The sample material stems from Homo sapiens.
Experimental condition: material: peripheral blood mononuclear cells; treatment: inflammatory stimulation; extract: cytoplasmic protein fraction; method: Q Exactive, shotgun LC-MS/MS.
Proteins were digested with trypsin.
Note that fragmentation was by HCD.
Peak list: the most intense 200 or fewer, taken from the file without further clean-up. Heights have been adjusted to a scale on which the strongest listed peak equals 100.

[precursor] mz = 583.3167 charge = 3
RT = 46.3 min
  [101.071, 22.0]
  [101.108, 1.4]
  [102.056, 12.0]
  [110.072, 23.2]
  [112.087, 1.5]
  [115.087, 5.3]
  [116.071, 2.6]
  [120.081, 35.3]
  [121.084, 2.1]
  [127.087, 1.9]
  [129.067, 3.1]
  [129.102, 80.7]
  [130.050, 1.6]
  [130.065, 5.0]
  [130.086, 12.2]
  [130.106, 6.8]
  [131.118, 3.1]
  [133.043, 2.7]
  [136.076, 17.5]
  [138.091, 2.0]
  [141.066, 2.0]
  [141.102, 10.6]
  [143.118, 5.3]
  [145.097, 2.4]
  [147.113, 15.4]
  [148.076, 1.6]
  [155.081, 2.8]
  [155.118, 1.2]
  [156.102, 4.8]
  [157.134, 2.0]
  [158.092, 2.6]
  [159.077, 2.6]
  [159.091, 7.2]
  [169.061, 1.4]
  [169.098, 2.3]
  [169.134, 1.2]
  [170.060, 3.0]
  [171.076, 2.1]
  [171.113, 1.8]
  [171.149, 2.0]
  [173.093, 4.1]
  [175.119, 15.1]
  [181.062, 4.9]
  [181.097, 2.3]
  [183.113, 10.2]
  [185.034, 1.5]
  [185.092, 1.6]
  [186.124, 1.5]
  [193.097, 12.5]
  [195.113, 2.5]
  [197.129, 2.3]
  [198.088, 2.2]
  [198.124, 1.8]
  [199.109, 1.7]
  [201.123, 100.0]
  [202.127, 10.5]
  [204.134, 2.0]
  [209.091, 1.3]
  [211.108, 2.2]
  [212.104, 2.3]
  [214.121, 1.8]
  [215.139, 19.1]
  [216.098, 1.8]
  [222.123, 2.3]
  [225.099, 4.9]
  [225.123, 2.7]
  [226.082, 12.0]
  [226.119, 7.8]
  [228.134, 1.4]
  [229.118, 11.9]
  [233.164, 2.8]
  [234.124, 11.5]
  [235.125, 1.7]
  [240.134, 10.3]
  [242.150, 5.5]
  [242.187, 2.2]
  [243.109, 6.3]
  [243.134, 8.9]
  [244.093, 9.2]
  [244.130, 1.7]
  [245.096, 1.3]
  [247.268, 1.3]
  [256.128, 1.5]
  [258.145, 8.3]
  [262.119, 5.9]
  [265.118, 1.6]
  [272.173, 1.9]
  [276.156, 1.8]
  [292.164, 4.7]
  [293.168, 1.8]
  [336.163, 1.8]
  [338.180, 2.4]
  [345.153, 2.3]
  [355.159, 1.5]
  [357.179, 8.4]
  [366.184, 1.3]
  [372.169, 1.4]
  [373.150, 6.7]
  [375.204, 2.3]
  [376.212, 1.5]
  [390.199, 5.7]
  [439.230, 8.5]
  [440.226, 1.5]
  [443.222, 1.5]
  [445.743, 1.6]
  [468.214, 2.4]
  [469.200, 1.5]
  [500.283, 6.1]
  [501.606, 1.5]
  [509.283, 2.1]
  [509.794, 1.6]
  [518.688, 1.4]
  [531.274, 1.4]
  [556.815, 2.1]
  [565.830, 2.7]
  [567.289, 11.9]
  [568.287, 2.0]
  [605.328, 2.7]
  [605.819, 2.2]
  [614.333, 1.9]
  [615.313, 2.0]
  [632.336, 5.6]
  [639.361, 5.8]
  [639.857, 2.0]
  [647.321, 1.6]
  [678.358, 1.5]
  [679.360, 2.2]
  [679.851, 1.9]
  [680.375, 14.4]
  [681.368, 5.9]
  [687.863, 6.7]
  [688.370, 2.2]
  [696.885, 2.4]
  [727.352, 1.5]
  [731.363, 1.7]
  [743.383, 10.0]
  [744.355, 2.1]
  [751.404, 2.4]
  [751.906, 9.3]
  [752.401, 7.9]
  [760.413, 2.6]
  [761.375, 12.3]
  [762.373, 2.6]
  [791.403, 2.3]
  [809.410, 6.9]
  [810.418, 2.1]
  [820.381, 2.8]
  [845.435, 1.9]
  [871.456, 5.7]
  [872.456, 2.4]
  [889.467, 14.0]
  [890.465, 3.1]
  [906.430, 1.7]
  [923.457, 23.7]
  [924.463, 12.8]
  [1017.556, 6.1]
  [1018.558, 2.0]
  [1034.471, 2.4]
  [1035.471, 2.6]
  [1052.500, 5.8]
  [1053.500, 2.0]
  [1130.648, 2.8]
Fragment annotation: y1 +K (147.113); y2 +E (276.156); y3 +N (390.199); y5 +NK (632.336); y6 +E (761.375); y7 +K (889.467); y8 +K (1017.556); y8 2+ (509.283); y9 +L (1130.648); y9 2+ (565.830); y10 2+ +F (639.361); y12 2+ +QN (760.413); b2 +DL (229.118); b3 +Q (357.179); b6 +NFL (731.363); y1-H2O (129.102); y1-NH3 (130.086); y2-H2O (258.145); y4-H2O (500.283); y5-H2O (614.333); y5-NH3 (615.313); y6-NH3 (744.355); y7-H2O (871.456); y9-H2O 2+ (556.815); y11-NH3 2+ (687.863); y12-H2O 2+ (751.404); y12-NH3 2+ (751.906); b2-H2O (211.108); a2 (201.123); int(NFL) (375.204); imm. Q (101.071); imm. K (101.108); imm. E (102.056); imm. F (120.081); imm. F 13C (121.084); a2 13C (202.127); y10 2+ 13C (639.857); y11-NH3 2+ 13C (688.370); y6 13C (762.373); y7-H2O 13C (872.456); y7 13C (890.465); y8 13C (1018.558)
Candidate: DLQNFLKKENKNEK (99%)
Mods: none; Chemical formula: C76H126N22O25; Error: +1.0 ppm; Intensity explained: 46%; Precursor neutral mass: 1746.928 Da